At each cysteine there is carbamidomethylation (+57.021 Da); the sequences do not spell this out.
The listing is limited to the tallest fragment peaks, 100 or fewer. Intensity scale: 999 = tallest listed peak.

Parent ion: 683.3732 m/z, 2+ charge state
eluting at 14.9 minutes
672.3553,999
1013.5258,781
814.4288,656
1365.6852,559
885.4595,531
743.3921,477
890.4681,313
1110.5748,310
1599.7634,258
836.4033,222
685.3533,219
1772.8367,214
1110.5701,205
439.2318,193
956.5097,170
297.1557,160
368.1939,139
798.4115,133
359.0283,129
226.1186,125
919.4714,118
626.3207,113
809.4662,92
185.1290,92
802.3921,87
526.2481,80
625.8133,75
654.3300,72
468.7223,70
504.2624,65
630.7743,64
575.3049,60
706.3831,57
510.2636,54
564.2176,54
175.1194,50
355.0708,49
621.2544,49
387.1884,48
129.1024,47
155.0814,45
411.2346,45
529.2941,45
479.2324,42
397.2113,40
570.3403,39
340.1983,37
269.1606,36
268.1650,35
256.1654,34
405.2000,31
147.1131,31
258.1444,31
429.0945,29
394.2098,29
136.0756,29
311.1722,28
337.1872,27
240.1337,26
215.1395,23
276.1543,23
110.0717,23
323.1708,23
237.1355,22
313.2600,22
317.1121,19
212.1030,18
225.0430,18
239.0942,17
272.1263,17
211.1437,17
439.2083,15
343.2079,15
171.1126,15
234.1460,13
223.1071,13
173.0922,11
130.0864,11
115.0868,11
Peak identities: 147.1131 y1; 276.1543 y2; 405.2000 y3; 504.2624 y4; 575.3049 y5; 672.3553 y6; 743.3921 y7; 814.4288 y8; 885.4595 y9; 956.5097 y10; 1013.5258 y11; 1110.5748 y12; 185.1290 b2; 256.1654 b3; 129.1024 y1-H2O; 130.0864 y1-NH3; 258.1444 y2-H2O; 387.1884 y3-H2O; 155.0814 internal-PG; 171.1126 internal-AV; 226.1186 internal-APG; 240.1337 internal-AAP; 268.1650 internal-PAV; 297.1557 internal-AAPG; 311.1722 internal-AAAP; 368.1939 internal-PGAAA; 439.2318 internal-PGAAAA; 526.2481 internal-PAVEE
Best hit: IAAPGAAAAPAVEEK - 99%
Precursor mass error: +1.4 ppm
Matched intensity: 57%
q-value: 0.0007
From protein: Uncharacterized protein (CHLRE_13g581650v5, A0A2K3D0E8)
Organism: Chlamydomonas reinhardtii
Peptide ends: one end was not made by the enzyme

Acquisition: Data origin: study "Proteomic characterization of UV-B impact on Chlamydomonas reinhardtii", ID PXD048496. Sampled organism(s): Chlamydomonas reinhardtii. Sample conditions: material: cells, membrane-enriched pellet; treatment: UV-B; time: 16 h; medium: High Salt Medium. The protease used was trypsin. Data were collected on Q Exactive HF.